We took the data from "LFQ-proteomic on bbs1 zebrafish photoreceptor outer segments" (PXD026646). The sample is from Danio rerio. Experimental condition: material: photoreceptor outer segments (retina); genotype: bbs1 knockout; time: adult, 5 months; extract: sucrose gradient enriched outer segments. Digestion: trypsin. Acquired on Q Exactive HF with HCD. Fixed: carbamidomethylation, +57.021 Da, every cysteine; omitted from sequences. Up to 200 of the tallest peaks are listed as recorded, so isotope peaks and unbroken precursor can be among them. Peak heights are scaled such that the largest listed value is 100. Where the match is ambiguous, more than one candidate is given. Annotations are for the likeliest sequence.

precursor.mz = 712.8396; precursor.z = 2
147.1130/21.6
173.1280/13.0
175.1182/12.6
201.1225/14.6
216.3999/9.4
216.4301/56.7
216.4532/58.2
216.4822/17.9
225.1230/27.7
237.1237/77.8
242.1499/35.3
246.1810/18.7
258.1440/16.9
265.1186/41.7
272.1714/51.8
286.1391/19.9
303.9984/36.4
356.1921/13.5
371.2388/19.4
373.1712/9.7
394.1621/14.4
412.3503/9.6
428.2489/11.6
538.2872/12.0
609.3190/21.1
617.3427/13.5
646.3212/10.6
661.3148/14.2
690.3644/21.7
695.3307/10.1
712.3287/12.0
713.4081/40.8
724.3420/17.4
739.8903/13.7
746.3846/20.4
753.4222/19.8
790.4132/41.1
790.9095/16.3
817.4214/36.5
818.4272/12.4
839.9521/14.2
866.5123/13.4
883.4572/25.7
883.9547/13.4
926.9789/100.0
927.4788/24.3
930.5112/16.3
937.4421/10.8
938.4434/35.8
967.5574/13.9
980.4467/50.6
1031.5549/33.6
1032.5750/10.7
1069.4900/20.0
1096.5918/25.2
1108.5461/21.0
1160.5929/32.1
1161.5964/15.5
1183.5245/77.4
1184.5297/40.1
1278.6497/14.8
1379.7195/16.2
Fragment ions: y1 +K (147.1130); y5 (609.3190); y6 +D (724.3420); y8 +DV (938.4434); y9 +M (1069.4900); y10 +N (1183.5245); b2 +LQ (242.1499); b3 +N (356.1921); b2-NH3 (225.1230); y10+i (1184.5297)
Shortlist:
* LQNMDVDFDSIK - 99%
Chemical formula: C61H97N15O22S; Monoisotopic mass: 1423.6653 Da; Error: -0.5 ppm; Intensity explained: 20%; Cleavages seen: 6 of 11; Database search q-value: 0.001; Species: Danio rerio; Precursor neutral mass: 1423.665 Da
Probably mixed in: TYETLAEM(+15.99)VVPR/2 at m/z 712.86, with y1 (175.1182); b2 (265.1186); y2 (272.1714); y3 (371.2388); b3 (394.1621); y5 (617.3427); y6 (746.3846); y7 (817.4214); y8 (930.5112); y9 (1031.5549); y10 (1160.5929)